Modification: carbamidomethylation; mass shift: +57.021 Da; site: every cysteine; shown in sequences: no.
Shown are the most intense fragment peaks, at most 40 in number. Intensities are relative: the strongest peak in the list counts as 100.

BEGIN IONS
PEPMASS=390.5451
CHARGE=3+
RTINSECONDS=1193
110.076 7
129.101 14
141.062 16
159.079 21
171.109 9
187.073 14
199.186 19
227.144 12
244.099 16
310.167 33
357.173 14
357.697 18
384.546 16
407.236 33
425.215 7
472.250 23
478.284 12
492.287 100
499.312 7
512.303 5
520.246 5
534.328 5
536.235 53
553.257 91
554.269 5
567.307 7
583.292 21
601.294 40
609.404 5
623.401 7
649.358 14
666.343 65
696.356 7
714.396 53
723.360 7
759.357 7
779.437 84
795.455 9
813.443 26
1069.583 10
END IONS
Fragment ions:
y4 472.25
y5 601.29
y6++ 357.70
y7 813.44
y9++ 492.29
b2 187.07
b4 357.17
y1-H2O 129.10
y5-H2O 583.29
y6-H2O 696.36
a2 159.08
precursor-H2O+++ 384.55
Potential peptides:
- GEGLVLEHSTK 99%
Modified residues: none
Elemental formula: C50H84N14O18
Calculated monoisotopic mass: 1168.6088 Da
Mass error: +4.0 ppm
Matched intensity: 34%
From protein: Amino acid transporter heavy chain SLC3A1 (Slc3a1, Q91WV7)

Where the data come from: Sample species: Mus musculus. Digestion enzyme: trypsin. Mass spectrometer: TripleTOF 5600.